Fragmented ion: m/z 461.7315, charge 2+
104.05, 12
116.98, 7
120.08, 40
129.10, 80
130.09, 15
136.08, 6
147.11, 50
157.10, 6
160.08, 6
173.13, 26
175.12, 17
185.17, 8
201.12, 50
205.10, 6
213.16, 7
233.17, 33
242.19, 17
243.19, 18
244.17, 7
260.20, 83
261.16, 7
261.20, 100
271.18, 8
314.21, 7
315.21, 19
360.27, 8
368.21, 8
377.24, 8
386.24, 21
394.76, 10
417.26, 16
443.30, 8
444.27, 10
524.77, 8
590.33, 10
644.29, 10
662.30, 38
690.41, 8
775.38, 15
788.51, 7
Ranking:
  FIEQEEK	medium
  FLGDIDDK	very low
The fragments do not clearly separate these candidates.
Measured neutral mass: 921.448 Da
Identified fragments under the best match:
120.08 immonium F
129.10 y1-H2O
130.09 y1-NH3
147.11 y1
233.17 a2
261.16 b2
644.29 y5-H2O
662.30 y5
775.38 y6

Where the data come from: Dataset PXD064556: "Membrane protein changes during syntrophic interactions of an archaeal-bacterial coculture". Organisms in this study: Nitratidesulfovibrio vulgaris str. Hildenborough and Methanococcus maripaludis S2. Experimental condition: treatment: monoculture; material: whole cells; medium: CCMA medium, anaerobic, 37 °C; time: stationary phase. Protein digestion was performed with trypsin. Instrument: Orbitrap Exploris 480 (fragmentation by HCD).